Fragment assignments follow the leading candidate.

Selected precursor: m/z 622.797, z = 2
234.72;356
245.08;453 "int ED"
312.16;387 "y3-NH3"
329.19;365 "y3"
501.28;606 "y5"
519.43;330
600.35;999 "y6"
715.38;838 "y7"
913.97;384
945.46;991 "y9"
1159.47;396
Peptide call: NGQTEDVATGPR
Probability: 90%
Mods: none
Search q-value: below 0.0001
From protein: Biorientation of chromosomes in cell division protein 1-like 1 (BOD1L1, Q8NFC6)
Position in protein: 1499-1510
Taxon: Homo sapiens
Residues the ladder does not order: N1-Q3, T4-E5, A8-T9, G10-R12

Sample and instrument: Organism of origin: Homo sapiens. The proteins had been digested by trypsin. Recorded on Q Exactive HF. Charge deconvolution was applied to those fragments whose charge was readable.